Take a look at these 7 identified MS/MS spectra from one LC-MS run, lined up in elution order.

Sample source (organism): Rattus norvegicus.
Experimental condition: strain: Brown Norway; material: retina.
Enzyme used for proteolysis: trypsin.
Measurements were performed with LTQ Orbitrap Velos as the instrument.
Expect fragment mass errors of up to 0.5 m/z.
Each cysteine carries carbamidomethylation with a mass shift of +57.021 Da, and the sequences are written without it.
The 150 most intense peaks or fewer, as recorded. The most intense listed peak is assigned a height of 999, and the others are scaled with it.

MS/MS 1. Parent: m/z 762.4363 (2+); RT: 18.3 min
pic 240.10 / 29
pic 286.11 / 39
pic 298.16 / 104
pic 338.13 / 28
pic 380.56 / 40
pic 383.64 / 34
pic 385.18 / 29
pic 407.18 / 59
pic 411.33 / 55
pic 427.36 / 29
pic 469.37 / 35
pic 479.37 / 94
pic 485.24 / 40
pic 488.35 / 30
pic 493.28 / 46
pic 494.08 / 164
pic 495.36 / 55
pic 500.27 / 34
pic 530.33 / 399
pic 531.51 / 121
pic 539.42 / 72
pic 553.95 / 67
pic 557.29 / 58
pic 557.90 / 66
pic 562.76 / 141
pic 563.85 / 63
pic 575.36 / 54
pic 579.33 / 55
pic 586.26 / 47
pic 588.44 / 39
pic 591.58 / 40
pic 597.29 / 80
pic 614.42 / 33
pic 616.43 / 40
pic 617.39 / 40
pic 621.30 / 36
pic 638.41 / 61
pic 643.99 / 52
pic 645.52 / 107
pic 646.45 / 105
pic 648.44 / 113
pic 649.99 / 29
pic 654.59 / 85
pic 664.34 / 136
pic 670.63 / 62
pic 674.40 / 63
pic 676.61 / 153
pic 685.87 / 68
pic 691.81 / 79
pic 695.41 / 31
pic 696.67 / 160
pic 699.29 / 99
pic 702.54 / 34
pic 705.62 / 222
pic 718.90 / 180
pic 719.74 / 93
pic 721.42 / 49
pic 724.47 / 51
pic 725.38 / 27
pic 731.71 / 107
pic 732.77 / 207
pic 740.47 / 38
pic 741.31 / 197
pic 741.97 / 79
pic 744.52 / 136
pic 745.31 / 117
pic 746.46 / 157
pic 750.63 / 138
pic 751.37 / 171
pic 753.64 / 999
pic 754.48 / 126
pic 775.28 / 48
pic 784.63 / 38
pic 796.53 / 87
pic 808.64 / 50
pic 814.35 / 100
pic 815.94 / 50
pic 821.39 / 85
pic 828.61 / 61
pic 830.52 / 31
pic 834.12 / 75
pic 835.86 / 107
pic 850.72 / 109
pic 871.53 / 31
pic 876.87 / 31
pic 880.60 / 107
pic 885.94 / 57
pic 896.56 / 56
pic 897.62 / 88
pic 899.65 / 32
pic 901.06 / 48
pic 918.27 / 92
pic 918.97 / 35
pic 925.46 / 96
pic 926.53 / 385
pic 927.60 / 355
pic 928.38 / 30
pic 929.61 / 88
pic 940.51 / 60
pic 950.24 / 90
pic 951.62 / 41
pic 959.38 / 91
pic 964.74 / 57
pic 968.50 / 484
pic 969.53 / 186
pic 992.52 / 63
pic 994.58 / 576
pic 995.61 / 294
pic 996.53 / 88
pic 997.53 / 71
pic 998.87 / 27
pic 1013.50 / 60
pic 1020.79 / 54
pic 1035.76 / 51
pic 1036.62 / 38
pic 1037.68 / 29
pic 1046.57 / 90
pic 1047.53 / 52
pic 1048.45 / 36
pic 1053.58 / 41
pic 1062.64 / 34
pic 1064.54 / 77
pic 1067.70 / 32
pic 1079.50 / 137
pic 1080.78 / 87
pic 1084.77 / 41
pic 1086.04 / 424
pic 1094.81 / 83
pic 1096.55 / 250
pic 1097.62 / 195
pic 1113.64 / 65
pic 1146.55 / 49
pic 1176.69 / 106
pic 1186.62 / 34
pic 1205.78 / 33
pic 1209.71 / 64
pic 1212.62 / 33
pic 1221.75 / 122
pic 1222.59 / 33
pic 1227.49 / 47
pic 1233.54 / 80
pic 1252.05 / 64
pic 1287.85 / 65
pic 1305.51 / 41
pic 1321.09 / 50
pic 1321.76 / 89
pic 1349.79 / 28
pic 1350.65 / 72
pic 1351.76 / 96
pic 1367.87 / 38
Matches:
- LALIQPSRDQVQR [99%]
Ions assigned: y2-NH3 at 286.11; b3 at 298.16; y3-NH3 at 385.18; b4 at 411.33; y4 at 530.33; y4 M+1 at 531.51; b5 at 539.42; y5 at 645.52; prec-H2O++ at 753.64; y8-NH3 at 968.50; y8-NH3 M+1 at 969.53; b9 at 994.58; b9 M+1 at 995.61; y9-NH3 at 1096.55; y9-NH3 M+1 at 1097.62; y9 at 1113.64; b11 at 1221.75; b11 M+1 at 1222.59; y11-H2O or a12 at 1321.76; b12 at 1349.79

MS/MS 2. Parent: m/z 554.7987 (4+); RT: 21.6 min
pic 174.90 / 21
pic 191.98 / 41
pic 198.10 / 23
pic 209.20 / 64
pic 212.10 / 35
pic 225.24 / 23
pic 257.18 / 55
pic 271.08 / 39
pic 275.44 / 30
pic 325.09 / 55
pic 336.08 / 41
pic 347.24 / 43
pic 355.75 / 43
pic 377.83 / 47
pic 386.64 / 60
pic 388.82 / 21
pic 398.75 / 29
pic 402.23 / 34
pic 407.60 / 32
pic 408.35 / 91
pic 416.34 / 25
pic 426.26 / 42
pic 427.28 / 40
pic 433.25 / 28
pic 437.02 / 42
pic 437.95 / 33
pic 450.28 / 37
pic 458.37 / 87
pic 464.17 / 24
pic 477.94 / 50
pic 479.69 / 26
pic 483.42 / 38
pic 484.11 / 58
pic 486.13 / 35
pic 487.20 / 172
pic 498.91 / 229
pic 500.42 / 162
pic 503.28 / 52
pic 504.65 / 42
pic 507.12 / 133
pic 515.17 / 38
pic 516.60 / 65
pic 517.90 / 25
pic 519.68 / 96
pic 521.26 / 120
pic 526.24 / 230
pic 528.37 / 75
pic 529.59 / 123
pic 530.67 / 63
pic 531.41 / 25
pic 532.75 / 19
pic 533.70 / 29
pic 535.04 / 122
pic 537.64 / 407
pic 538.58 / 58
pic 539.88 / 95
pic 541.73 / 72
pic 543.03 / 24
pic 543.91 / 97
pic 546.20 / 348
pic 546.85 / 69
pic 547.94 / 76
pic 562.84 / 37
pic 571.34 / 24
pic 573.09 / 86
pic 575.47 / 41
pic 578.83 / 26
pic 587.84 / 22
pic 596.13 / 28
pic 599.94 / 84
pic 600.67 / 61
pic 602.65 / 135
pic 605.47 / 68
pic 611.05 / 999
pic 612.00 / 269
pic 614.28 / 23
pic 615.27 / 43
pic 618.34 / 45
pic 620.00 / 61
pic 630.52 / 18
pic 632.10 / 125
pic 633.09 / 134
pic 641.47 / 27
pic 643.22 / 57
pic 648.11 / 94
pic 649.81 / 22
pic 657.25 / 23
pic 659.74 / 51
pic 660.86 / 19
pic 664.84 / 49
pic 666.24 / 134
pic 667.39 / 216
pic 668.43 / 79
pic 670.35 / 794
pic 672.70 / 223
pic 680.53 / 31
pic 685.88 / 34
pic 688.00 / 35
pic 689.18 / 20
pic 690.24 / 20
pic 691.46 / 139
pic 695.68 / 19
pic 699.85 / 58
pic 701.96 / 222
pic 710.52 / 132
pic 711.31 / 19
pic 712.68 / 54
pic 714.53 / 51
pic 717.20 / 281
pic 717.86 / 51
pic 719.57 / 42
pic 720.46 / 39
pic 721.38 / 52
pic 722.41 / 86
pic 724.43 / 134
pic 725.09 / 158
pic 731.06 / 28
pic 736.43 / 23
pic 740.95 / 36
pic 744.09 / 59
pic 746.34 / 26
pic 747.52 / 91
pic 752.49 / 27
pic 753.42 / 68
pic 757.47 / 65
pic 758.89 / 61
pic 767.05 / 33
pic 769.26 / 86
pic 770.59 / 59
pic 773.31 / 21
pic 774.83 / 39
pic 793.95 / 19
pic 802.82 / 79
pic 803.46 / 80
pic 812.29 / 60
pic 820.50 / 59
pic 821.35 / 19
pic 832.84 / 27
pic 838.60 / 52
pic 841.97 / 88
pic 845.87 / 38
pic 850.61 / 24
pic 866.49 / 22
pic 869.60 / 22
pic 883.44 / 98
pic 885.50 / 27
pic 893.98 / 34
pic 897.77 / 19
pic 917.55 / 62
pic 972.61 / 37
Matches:
- AHSSMVGVNLPQKAGGFLM(ox)KK [99%]
Ions assigned: b2 at 209.20; b10++ at 498.91; y11++ at 611.05; b19+++ at 648.11; y12++ at 667.39; b7 at 670.35; b14-H2O++ at 701.96; y6-NH3 at 722.41; y13++ at 724.43; b8 at 769.26; b9 at 883.44

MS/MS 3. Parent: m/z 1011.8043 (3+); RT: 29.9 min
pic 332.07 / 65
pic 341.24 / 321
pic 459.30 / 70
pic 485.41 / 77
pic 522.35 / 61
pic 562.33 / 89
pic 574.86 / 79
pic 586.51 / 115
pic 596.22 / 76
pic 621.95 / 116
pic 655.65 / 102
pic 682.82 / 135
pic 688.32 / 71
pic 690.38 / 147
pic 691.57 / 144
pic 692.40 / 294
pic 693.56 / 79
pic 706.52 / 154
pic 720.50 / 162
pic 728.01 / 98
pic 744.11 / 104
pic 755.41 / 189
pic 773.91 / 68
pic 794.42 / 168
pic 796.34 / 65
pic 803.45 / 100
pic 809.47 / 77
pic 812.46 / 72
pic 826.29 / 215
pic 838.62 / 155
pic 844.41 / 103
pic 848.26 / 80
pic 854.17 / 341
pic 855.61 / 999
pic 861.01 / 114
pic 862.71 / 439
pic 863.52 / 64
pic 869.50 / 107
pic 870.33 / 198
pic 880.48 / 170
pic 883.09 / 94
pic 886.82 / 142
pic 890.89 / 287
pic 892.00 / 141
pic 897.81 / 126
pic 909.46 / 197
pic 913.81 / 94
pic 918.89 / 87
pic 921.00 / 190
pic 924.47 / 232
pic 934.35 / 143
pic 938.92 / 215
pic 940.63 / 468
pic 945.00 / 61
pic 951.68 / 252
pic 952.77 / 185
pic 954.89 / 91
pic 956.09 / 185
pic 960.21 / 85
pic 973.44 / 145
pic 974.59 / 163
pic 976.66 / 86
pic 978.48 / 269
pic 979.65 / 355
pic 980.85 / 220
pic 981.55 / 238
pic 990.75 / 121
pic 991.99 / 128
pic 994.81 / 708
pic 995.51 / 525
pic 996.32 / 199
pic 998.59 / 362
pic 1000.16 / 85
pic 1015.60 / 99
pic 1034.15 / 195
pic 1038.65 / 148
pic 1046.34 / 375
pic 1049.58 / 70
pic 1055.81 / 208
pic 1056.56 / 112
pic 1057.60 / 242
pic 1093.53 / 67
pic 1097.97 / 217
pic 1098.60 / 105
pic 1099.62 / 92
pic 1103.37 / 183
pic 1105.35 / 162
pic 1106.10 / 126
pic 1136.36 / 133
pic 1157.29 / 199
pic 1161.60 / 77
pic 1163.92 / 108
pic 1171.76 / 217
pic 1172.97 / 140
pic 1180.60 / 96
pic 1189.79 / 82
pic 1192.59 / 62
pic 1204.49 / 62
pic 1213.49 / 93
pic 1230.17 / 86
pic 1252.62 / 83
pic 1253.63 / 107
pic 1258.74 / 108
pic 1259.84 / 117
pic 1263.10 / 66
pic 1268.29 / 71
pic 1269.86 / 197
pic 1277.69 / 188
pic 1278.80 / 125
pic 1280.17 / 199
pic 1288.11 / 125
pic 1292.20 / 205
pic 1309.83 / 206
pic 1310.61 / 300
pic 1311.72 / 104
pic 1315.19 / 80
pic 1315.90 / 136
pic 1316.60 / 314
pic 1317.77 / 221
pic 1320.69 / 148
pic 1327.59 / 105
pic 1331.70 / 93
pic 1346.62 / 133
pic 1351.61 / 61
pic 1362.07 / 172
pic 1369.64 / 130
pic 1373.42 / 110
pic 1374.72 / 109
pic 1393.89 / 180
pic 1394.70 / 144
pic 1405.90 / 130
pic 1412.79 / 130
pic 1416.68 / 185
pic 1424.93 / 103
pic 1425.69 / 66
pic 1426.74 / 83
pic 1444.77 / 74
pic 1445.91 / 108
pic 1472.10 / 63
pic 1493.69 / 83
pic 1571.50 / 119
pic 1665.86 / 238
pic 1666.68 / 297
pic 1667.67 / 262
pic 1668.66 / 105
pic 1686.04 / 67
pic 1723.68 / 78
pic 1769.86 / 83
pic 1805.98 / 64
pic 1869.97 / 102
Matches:
- SQEMVHLVNKEPTETPDQFMTADETR [90%]
Ions assigned: b4-NH3 at 459.30; y6 at 692.40; y6 M+1 at 693.56; y12++ at 706.52; b15++ at 862.71; b8 at 924.47; y16++ or y24-H2O+++ at 934.35; y17++ at 998.59; b9 at 1038.65; y18++ at 1055.81; y9 at 1098.60; y9 M+1 at 1099.62; y19++ at 1105.35; b19++ at 1106.10; y20++ at 1161.60; b20++ at 1171.76; y10 at 1213.49; y21++ at 1230.17; b11-H2O at 1277.69; b11-H2O M+1 at 1278.80; y11 at 1310.61; y11 M+1 at 1311.72; b23++ at 1315.19; b12-H2O at 1374.72; b13 at 1493.69; b15 at 1723.68

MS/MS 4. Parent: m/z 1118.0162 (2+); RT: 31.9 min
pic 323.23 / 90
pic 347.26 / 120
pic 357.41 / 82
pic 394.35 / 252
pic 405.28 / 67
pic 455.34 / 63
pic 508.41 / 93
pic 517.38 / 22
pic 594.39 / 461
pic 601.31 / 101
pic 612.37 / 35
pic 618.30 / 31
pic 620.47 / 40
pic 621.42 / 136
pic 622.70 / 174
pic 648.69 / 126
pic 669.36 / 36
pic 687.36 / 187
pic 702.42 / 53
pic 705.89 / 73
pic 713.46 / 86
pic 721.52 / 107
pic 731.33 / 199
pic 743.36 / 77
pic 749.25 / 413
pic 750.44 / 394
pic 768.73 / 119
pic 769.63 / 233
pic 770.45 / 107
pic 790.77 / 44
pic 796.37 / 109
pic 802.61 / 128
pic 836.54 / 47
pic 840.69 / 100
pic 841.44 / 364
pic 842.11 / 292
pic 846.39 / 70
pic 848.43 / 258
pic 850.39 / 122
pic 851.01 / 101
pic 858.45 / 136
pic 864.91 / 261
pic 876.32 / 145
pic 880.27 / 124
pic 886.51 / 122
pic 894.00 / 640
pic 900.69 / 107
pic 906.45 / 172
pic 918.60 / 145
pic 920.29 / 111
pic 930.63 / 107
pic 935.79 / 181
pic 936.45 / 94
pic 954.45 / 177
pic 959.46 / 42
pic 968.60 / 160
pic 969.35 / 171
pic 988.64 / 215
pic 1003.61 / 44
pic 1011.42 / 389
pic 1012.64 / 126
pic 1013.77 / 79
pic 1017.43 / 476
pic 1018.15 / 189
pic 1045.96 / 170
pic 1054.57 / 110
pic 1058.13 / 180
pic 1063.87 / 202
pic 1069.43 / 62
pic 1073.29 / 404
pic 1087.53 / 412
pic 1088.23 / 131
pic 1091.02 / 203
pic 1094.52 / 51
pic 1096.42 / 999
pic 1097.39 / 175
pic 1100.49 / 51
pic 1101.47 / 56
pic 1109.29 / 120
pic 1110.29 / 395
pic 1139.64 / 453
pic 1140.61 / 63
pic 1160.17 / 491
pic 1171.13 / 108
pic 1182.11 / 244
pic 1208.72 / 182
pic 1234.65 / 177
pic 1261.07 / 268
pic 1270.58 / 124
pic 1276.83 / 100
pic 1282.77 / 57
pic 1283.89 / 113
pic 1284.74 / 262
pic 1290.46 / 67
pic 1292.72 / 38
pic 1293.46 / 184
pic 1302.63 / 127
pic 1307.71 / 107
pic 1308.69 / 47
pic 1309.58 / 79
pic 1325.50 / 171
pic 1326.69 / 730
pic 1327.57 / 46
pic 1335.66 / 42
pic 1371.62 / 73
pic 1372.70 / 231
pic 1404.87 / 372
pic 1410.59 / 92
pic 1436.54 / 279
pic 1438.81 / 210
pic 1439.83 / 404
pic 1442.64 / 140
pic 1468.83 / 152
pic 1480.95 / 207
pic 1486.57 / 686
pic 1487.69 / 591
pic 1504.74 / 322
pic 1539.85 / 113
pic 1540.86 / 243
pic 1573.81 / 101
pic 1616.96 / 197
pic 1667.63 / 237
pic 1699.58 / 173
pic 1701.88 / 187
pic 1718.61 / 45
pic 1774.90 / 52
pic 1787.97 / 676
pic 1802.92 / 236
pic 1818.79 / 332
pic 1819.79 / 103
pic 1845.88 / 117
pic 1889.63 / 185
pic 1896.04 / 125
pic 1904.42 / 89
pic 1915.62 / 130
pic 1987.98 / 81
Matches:
- TTVFSCTLGEKFDETTADGR [99%]
Ions assigned: y3 at 347.26; y6 at 620.47; y7-H2O at 731.33; y7 at 749.25; y8-H2O at 846.39; y16++ at 894.00; y9 at 1011.42; y18++ at 1017.43; b10 at 1096.42; b10 M+1 at 1097.39; y10 at 1139.64; y10 M+1 at 1140.61; y12 at 1325.50; b12 at 1371.62; y13 at 1438.81; b13 at 1486.57; b13 M+1 at 1487.69; y14 at 1539.85; y15 at 1699.58

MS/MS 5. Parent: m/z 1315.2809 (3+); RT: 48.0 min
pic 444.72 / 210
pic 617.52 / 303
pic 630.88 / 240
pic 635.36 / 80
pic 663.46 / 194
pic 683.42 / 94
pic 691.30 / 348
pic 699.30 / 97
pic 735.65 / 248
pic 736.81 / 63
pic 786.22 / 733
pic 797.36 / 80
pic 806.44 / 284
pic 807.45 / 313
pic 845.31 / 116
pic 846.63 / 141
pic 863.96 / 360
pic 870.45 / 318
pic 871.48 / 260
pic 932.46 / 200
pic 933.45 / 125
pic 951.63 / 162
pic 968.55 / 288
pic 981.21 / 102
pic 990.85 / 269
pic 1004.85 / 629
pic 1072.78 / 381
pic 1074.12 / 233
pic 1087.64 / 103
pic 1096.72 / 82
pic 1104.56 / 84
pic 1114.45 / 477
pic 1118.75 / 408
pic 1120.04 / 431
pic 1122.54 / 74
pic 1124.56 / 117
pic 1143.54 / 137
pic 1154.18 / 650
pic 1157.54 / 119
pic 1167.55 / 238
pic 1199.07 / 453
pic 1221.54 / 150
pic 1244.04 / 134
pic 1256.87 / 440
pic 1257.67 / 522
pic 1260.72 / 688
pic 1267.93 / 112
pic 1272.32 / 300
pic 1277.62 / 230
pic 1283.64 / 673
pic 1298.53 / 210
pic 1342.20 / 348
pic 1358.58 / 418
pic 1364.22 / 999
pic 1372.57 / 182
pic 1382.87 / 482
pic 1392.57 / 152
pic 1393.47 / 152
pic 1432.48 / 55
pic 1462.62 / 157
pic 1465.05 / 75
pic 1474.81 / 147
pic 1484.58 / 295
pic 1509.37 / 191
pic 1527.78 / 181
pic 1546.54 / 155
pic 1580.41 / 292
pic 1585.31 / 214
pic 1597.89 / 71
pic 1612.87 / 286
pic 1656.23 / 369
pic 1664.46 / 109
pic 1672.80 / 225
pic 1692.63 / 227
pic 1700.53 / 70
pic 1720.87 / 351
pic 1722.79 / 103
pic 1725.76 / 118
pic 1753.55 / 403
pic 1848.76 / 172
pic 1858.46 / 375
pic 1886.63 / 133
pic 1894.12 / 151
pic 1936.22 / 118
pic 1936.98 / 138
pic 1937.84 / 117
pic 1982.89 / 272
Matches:
- GLVPLHWADDDGNPTEQYPLNPNGSPGGIAGICSPDGR [90%]
Ions assigned: b6 at 617.52; y6 at 691.30; y17++ at 806.44; a8 at 846.63; y9 at 932.46; y9 M+1 at 933.45; y20++ at 968.55; b10 at 1104.56; y22++ at 1114.45; y13 at 1256.87; y25++ at 1277.62; b26++ at 1393.47; y32++ at 1664.46; y18 at 1725.76; y20 at 1936.22

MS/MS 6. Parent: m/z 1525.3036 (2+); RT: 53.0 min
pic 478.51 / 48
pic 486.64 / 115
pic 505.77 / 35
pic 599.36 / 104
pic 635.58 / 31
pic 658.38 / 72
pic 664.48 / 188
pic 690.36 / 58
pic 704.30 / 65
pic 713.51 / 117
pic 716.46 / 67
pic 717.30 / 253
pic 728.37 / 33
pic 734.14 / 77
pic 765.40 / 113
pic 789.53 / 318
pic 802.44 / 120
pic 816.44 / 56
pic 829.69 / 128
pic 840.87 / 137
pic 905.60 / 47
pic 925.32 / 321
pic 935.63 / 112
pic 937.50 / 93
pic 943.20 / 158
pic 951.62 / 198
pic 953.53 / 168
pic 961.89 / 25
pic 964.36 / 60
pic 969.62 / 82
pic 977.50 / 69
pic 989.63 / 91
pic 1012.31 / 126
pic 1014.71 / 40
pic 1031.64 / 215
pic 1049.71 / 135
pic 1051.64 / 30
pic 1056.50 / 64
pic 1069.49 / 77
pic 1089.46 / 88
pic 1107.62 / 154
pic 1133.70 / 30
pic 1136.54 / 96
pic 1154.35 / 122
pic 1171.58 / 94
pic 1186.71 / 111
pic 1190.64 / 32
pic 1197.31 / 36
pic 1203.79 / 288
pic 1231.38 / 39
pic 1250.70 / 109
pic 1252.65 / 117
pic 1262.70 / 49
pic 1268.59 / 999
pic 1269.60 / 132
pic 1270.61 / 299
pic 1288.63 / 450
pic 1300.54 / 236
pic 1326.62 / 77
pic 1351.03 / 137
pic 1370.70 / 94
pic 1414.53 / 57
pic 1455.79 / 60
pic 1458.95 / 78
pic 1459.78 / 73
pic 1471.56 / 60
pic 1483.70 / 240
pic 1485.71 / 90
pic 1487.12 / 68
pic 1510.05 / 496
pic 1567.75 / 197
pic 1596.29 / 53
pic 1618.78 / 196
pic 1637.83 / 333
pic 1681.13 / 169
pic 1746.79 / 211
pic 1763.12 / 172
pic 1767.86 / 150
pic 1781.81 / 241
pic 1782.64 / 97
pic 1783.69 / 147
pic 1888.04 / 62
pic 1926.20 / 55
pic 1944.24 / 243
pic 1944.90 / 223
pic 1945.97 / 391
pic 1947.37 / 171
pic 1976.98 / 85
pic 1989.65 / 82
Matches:
- NFSGAASTSLLGPPPGLLTPPVATDLSQNAR [90%]
Ions assigned: y15-H2O++ at 789.53; b11-H2O at 1031.64; b11 at 1049.71; y10-H2O at 1056.50; b12-NH3 at 1089.46; y11 at 1171.58; b13-NH3 at 1186.71; b13 at 1203.79; y12 at 1268.59; y12 M+1 at 1269.60; b14 at 1300.54; b17 at 1567.75; b19 at 1781.81; b19 M+1 at 1782.64; y19 at 1944.24

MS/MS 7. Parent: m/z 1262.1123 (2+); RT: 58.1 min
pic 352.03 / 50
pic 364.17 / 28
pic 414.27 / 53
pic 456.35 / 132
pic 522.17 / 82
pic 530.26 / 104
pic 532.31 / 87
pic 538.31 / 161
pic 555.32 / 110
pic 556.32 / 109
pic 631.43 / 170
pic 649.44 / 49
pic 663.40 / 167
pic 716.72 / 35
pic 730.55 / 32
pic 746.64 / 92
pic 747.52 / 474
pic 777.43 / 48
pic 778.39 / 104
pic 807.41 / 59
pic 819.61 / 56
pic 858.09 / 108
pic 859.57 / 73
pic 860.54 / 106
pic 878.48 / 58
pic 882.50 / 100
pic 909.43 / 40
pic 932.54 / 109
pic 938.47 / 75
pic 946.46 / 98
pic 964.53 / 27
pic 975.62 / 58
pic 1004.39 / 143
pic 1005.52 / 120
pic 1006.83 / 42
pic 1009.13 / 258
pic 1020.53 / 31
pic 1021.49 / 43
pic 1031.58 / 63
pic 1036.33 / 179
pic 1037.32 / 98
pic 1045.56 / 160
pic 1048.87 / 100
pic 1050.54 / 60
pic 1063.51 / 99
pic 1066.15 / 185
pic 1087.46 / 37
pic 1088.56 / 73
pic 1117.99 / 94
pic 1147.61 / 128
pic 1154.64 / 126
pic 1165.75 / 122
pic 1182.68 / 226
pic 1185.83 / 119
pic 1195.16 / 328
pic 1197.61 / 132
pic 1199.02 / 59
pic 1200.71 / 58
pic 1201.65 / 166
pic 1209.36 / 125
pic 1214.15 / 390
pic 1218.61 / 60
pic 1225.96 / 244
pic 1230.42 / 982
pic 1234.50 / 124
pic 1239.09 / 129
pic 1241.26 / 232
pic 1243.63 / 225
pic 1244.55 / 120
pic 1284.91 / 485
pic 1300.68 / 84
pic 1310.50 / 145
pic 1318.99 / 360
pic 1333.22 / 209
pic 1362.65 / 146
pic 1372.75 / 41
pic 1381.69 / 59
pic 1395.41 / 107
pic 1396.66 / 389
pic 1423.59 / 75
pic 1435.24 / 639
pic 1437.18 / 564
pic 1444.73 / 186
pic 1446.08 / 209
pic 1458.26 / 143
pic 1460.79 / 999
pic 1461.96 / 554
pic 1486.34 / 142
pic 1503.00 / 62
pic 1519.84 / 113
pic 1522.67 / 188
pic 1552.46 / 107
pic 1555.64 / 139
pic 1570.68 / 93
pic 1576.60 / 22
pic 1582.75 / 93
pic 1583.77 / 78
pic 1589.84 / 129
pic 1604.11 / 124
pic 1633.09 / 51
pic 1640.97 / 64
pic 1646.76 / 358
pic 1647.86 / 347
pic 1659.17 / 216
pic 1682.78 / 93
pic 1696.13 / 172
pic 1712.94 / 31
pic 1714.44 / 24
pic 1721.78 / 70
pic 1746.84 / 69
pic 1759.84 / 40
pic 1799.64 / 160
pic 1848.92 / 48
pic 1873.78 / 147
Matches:
- (pyro)-QKEFFDVWPVLM(ox)GEAPAYSGPR [90%]
Ions assigned: b3-NH3 at 352.03; b5 at 663.40; y7-NH3 at 730.55; y7 at 747.52; b6 at 778.39; b7-H2O at 859.57; b7-NH3 at 860.54; y10 at 1004.39; b8-H2O at 1045.56; b8 at 1063.51; b11 at 1372.75; y14 at 1460.79; y14 M+1 at 1461.96; b12 at 1519.84; y15 at 1646.76; y15 M+1 at 1647.86; b15-NH3 at 1759.84; b16 at 1873.78